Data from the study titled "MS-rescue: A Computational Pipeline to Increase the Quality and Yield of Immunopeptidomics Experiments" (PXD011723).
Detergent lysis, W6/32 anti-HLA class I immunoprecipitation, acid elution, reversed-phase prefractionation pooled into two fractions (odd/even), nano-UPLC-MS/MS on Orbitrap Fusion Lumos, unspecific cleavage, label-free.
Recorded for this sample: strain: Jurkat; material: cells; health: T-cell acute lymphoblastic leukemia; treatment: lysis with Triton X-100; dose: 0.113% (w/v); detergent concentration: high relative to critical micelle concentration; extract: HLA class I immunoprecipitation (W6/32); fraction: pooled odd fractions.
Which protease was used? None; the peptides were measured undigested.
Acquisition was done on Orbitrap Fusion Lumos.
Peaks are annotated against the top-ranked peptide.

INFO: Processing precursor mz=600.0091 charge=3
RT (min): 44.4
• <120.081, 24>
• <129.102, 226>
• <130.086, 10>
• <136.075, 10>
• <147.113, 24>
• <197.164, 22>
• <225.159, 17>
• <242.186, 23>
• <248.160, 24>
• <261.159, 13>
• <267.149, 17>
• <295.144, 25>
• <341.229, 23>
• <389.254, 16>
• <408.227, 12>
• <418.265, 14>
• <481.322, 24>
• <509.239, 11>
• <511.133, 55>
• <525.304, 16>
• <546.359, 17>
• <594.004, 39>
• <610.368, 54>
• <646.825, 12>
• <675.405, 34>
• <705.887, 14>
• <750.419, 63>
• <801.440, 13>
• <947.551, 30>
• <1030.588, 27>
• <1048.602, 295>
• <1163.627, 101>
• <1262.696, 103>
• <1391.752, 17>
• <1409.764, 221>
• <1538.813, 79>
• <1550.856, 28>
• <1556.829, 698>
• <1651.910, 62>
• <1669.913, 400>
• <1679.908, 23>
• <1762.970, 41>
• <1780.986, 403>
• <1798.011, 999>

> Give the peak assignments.
147.113 -> y1 +K | 248.160 -> y2 +T | 418.265 -> y4 +GL | 546.359 -> y5 +K | 675.405 -> y6 +E | 947.551 -> y9 +GSK | 1048.602 -> y10 +T | 1163.627 -> y11 +D | 1262.696 -> y12 +V | 1409.764 -> y13 +F | 1556.829 -> y14 +F | 1669.913 -> y15 +L | 242.186 -> b2 +KL | 389.254 -> b3 +F | 750.419 -> b6 +FVD | 1550.856 -> b14 | 1651.910 -> b15 +T | 129.102 -> y1-H2O | 130.086 -> y1-NH3 | 1030.588 -> y10-H2O | 1391.752 -> y13-H2O | 1538.813 -> y14-H2O | 225.159 -> b2-NH3 | 594.004 -> prec-H2O+++ | 1798.011 -> prec | 261.159 -> internal-LF | 267.149 -> internal-FF-CO | 295.144 -> internal-FF | 408.227 -> internal-LFF | 509.239 -> internal-FFVD | 120.081 -> Imm-F

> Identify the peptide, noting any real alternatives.
KLFFVDTGSKEKGLTK
How sure: 99%

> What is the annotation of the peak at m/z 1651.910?
m/z: 1651.910 | Ion: b15 | Description: the first 15 residues (KLFFVDTGSKEKGLT), charge 1+

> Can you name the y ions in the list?
y1, y2, y4, y5, y6, y9, y10, y11, y12, y13, y14 and y15.

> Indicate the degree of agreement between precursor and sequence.
The theoretical value, m/z 600.0085, yields a relative error of +1.0 ppm.

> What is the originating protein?
Ribosome biogenesis protein NOP53 (NOP53, Q9NZM5), residues 85 to 100.